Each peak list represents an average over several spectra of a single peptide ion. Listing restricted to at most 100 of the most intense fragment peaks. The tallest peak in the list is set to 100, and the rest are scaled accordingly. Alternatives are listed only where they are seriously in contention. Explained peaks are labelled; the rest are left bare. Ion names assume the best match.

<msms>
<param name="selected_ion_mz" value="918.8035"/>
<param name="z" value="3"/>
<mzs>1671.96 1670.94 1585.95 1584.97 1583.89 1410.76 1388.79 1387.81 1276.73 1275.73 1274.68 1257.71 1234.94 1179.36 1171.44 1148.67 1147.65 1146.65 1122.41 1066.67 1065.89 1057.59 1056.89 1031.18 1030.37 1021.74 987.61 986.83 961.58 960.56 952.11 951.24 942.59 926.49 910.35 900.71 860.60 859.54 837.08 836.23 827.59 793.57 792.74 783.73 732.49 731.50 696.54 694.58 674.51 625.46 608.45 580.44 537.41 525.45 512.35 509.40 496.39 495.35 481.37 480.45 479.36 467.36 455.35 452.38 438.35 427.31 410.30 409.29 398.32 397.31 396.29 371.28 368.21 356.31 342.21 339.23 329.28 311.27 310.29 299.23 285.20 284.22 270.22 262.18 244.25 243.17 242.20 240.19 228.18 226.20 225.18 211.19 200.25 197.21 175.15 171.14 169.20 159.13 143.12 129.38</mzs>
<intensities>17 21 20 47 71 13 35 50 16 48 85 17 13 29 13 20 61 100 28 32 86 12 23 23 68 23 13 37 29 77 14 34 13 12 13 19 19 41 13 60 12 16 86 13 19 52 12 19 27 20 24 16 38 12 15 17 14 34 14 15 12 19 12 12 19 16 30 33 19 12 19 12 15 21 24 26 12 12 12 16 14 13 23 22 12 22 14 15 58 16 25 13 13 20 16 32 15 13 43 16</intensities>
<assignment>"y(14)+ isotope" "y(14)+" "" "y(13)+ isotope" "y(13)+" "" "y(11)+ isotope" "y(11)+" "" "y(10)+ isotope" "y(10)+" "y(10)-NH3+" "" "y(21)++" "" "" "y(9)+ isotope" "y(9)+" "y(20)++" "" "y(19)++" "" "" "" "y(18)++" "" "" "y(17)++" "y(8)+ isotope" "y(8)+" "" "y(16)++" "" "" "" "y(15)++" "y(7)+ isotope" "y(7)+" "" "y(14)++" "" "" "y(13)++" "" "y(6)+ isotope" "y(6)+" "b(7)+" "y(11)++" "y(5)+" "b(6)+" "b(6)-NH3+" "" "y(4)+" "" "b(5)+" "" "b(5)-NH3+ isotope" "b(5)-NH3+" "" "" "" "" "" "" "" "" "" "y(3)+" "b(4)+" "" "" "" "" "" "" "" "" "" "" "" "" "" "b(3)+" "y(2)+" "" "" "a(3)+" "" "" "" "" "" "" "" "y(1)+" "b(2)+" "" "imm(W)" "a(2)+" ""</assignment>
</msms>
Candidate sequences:
1. GIVQNLASATESPVLQWTQGHQFSR 0.99
Modified residues: none
Formula: C121H188N36O38
Theoretical neutral mass: 2753.3885 Da
Matched intensity: 63%
Cleavages seen: 22 of 24
Order taken from the database: G1-I2, P13-V14

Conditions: The sample derives from Zea mays. Tandem mass spectra were obtained by HCD. MS2 resolution: low (0.5 m/z tolerance).